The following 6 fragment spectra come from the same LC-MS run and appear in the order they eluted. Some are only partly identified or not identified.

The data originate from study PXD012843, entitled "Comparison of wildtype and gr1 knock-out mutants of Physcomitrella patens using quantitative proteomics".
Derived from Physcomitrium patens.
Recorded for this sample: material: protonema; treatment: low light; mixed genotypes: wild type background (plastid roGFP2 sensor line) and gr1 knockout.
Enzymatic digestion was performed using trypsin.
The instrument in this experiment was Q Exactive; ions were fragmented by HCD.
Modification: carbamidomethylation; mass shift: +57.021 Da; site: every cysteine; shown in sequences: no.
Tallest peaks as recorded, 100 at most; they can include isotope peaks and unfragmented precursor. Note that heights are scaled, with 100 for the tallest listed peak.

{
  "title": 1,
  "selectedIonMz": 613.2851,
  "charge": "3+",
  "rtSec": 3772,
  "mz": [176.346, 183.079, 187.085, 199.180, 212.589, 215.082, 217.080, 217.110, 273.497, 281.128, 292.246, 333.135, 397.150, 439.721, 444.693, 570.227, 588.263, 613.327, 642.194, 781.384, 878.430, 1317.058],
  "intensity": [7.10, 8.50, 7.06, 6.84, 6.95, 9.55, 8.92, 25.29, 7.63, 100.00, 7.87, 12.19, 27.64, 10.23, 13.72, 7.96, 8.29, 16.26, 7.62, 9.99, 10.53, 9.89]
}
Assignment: AVCHHDPAAPGEYSLGR via the M+1 peak
Chance of being right: 0.60
Other possibilities: something else [0.40]
Fragment annotation: b8^2 (444.693); y8 (878.430); y8^2 (439.721); y7 (781.384)

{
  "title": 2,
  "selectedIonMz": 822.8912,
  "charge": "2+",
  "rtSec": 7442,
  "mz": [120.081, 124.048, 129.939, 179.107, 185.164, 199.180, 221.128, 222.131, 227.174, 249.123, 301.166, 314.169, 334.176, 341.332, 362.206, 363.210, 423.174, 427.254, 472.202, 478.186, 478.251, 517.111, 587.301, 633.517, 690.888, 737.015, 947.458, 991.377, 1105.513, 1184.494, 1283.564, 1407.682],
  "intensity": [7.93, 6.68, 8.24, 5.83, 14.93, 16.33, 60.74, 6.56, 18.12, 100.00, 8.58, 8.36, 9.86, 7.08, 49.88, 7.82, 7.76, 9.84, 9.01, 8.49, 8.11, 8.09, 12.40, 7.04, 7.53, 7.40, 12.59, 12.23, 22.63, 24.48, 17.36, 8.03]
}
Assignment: TFLVADNCHPQTIE
Chance of being right: 0.90
Fragment annotation: b2 (249.123); a2 (221.128); b3 (362.206); y10 (1184.494); y5 (587.301); Imm-F (120.081); b3 iso1 (363.210); a2 iso1 (222.131)

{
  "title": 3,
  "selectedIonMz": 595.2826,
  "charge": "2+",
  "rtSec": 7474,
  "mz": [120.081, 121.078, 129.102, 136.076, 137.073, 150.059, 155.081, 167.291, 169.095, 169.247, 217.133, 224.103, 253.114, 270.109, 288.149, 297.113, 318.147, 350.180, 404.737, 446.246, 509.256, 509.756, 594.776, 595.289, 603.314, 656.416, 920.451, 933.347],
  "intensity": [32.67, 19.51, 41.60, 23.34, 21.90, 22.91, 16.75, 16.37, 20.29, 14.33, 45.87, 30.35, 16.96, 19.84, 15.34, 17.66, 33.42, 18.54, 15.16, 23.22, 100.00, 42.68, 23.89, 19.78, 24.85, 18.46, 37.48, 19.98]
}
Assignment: DGPPTFEKPAM
Chance of being right: 0.99
Fragment annotation: y9^2 (509.256); y9^2 iso1 (509.756); y8 (920.451); y3 (318.147); Imm-F (120.081); PTFEK internal (603.314); y4 (446.246); y1 (150.059); b3 (270.109); GP internal (155.081); y5^2 (288.149)

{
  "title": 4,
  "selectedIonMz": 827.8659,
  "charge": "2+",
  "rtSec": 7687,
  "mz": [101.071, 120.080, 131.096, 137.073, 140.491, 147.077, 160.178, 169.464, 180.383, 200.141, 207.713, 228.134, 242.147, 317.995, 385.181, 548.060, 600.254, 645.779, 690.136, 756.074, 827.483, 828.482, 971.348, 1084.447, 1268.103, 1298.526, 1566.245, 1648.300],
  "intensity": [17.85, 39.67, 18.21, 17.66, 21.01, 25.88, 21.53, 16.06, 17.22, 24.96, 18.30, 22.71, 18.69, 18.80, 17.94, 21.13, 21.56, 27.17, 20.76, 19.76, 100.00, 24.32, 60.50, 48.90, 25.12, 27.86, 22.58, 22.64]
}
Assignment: NLQDVIGDCGDEYR via the M+1 peak
Chance of being right: 0.90
Fragment annotation: y8 (971.348); y9 (1084.447); y11 (1298.526); a2 (200.141); b2 (228.134); Imm-Q (101.071)

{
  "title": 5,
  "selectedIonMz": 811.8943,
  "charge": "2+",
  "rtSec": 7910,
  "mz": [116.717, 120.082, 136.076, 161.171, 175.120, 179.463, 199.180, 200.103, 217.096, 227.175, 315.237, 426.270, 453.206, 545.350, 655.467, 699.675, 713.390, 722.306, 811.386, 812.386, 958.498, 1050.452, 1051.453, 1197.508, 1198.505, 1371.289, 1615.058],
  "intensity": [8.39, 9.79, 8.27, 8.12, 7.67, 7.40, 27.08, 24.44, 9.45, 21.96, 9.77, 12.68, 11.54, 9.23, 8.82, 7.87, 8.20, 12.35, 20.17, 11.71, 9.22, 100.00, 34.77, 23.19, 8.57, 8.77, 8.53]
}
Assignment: LLAQFPGSSPGDYDR
Chance of being right: 0.90
Fragment annotation: y10 (1050.452); y10 iso1 (1051.453); a2 (199.180); AQ internal (200.103); y11 (1197.508); b2 (227.175); b4 (426.270); y6 (722.306); y3 (453.206); Imm-F (120.082); y11 iso1 (1198.505); Imm-Y (136.076); y1 (175.120)

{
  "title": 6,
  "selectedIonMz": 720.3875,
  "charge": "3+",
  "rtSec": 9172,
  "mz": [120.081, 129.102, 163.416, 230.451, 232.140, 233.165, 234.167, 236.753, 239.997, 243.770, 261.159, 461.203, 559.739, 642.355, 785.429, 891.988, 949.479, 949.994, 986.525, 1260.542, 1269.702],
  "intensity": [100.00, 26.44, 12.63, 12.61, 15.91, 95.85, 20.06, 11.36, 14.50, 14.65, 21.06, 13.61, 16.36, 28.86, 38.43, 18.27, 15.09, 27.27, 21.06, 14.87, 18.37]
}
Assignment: FIDDVGELGLIESKPAIEGR via the M+1 peak
Chance of being right: 0.90
Fragment annotation: Imm-F (120.081); a2 (233.165); y6 (642.355); b2 (261.159); y9 (986.525); a2 iso1 (234.167); y12 (1269.702); y17^2 (891.988); y2 (232.140)